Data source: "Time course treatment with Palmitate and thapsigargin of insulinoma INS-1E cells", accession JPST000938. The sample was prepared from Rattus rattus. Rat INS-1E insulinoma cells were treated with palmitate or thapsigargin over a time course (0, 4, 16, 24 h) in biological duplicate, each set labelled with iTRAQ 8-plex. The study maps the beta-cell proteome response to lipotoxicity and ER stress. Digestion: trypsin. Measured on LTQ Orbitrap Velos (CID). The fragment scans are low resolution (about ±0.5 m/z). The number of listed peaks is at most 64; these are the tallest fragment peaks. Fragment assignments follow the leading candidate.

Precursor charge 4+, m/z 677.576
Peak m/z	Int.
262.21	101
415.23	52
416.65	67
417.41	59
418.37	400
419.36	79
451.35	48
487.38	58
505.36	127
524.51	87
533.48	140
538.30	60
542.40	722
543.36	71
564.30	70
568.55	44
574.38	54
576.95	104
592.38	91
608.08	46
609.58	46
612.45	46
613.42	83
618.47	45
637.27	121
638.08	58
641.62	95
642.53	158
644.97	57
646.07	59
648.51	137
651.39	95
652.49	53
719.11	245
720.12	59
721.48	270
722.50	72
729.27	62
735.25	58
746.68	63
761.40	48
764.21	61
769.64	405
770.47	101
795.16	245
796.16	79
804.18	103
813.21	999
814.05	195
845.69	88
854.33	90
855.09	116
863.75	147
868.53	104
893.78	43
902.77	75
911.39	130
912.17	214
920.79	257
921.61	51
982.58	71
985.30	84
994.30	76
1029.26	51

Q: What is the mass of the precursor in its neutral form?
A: A neutral mass of 2706.275 Da follows from (m/z − 1.00728) × 4.

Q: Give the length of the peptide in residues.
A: 21 amino acid residues.

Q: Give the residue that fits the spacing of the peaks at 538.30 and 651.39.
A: The observed gap, 113.09, agrees with the residue mass of leucine or isoleucine (L/I), 113.08.

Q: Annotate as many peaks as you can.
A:
ion	m/z
y2 +SR	262.21
y4 +M[+15.9949]E	538.30
y5 +L	651.39
y8^2 +REE	533.48
y10^2 +SA	612.45
y12^2 +VN	719.11
y13^2 +T	769.64
y14^2 +S	813.21
y15^2 +T	863.75
y16^2 +N	920.79
b1 +[+304.2054]-L	418.37
b2 +S	505.36
b3 +S	592.38
b4 +E	721.48
b5 +M[+15.9949]	868.53
b6 +N	982.58
b16^2	1029.26
y14-H2O^2	804.18
b2-H2O	487.38
b3-H2O	574.38
y14^3 or b7^2	542.40
b1 isotope	419.36
y5 isotope	652.49
b4 isotope	722.50

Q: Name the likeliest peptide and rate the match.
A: [+304.2054]-LSSEM[+15.9949]NTSTVNSAREELM[+15.9949]ESR
Chance of being right: 99%

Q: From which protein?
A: RCG46767, isoform CRA_b (rCG_46767, A6IX68, Rattus norvegicus), residues 277 to 297; it is shared, with other genes numbering 1.